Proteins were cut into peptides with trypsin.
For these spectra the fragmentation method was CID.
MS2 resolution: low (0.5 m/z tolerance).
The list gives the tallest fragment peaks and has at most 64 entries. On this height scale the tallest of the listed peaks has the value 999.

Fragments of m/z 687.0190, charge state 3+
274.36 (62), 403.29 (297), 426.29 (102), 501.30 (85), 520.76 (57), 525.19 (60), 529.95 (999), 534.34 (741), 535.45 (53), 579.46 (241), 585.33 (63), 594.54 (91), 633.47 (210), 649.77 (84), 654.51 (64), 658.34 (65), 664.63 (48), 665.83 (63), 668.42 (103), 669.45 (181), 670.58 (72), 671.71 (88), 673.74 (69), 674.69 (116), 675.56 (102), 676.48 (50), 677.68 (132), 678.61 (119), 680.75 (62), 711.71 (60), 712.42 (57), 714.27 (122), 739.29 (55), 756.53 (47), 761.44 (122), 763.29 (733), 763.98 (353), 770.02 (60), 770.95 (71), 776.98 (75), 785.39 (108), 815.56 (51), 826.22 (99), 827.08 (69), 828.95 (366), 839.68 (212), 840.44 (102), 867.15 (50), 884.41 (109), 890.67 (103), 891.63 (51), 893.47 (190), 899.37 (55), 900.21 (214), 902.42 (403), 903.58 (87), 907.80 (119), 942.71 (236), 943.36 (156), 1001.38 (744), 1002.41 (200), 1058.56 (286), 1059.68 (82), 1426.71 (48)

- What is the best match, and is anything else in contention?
  - FIFPFSYVPAEQVMEVR | very high, 99%

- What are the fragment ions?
  274.36 is y2, 403.29 is y3, 501.30 is b8++, 520.76 is y9-H2O++, 529.95 is y9++, 534.34 is y4, 535.45 is y4 M+1, 579.46 is y10++, 585.33 is b10++, 633.47 is y5, 649.77 is b11++, 714.27 is b12++, 739.29 is b6, 761.44 is y6, 763.29 is b13++, 828.95 is b14++, 884.41 is b15-H2O++ or b7-H2O, 893.47 is b15++, 900.21 is y15++, 902.42 is b7, 903.58 is b7 M+1, 1001.38 is b8, 1002.41 is b8 M+1, 1058.56 is y9, 1059.68 is y9 M+1, 1426.71 is b12

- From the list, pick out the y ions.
  y2, y3, y4, y5, y6, y9, y10 and y15.

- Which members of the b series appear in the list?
  b6, b7, b8, b10, b11, b12, b13, b14 and b15.

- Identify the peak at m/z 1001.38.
  The signal at m/z 1001.38 corresponds to b8, namely the first 8 residues (FIFPFSYV), charge 1+.